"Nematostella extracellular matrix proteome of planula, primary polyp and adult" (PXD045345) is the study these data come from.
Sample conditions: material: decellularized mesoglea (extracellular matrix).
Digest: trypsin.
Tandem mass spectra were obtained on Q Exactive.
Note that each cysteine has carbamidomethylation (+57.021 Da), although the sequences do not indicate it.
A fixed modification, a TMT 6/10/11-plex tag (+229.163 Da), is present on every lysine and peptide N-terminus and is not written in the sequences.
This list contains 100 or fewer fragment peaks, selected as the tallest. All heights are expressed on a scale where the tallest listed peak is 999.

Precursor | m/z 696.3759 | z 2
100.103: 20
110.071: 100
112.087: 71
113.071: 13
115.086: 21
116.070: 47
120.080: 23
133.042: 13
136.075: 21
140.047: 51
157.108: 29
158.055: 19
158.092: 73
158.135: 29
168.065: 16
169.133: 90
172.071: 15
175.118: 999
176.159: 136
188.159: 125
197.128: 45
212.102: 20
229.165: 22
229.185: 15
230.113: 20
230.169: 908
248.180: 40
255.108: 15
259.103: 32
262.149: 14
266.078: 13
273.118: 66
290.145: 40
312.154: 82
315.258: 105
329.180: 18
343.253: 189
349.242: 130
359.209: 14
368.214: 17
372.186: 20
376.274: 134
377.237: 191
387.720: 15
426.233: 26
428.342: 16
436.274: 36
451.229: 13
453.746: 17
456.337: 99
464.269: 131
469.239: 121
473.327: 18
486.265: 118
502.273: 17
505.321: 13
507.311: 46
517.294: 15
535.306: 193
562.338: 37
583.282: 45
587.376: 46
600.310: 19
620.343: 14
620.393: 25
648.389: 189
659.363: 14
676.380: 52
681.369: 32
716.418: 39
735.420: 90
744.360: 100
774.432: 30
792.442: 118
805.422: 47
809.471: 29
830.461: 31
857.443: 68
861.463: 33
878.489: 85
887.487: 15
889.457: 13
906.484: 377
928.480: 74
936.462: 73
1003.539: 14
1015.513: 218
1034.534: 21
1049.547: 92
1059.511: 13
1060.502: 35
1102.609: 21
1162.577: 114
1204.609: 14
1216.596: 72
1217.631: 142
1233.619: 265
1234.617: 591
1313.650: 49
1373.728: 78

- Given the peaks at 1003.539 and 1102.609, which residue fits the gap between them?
  Taking the difference yields 99.070, in agreement with valine (V), residue mass 99.068.

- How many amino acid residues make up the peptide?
  11 residues.

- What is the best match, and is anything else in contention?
  1. FSALSGNPVDR	99%

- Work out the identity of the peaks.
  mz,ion
112.087,immonium R-NH3
120.080,immonium F
157.108,y1-H2O
158.092,y1-NH3
169.133,internal-PV-CO
172.071,internal-GN
175.118,y1
197.128,internal-PV
212.102,internal-NP
230.169,intact tag
259.103,internal-SGN
273.118,y2-NH3
290.145,y2
312.154,internal-PVD
329.180,internal-ALSG
349.242,a1
372.186,y3-NH3
377.237,b1
436.274,a2
464.269,b2
469.239,y4-NH3
486.265,y4
507.311,a3
517.294,b3-H2O
535.306,b3
583.282,y5-NH3
600.310,y5
620.393,a4
648.389,b4
735.420,b5
744.360,y7
774.432,b6-H2O
792.442,b6
857.443,y8
878.489,a7
889.457,b7-NH3
906.484,b7
928.480,y9
1003.539,b8
1015.513,y10
1102.609,b9
1217.631,b10

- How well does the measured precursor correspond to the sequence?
  The error is -2.5 ppm, given a calculated m/z of 696.3777.

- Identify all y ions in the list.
  y1, y2, y4, y5, y7, y8, y9 and y10.

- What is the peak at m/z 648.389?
  The signal at m/z 648.389 corresponds to b4, namely the first 4 residues (FSAL), charge 1+.